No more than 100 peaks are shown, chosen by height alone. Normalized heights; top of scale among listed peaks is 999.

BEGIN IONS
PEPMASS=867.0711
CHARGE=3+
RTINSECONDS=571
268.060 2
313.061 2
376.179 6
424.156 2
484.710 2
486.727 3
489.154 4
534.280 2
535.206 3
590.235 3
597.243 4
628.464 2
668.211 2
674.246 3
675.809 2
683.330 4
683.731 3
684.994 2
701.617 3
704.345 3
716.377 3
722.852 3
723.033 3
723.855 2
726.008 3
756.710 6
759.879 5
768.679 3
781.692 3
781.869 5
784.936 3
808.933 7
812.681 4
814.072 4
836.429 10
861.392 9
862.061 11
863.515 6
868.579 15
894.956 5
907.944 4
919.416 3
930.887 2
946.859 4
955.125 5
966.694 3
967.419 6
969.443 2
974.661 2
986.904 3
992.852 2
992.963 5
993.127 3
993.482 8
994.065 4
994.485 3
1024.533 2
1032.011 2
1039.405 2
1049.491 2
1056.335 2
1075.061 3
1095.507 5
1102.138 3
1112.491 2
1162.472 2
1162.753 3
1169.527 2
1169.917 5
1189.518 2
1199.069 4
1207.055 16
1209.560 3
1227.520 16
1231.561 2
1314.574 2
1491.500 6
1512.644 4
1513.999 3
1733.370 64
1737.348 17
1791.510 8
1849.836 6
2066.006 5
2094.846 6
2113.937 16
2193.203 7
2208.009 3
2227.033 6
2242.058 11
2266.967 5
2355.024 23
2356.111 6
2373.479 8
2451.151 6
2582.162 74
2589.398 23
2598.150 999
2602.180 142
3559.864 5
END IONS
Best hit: WGNQEFEQSKRKNPAMYENDK
Confidence in the match: 0.60
Other candidates: none close
Measured neutral mass: 2598.191 Da
Assignments:
376.179  y3
967.419  y8
1209.560  y10
683.330  y11²⁺
992.963  y16²⁺
2242.058  y18
2356.111  y19
1207.055  y20²⁺
759.879  b12²⁺
1169.527  b19²⁺
597.243  b5-H2O
861.392  parent-NH3³⁺

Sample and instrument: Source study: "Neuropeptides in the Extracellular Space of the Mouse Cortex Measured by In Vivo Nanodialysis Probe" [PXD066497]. Source species: Mus musculus. These peptides were analyzed without prior protease digestion. Data were collected on timsTOF Pro.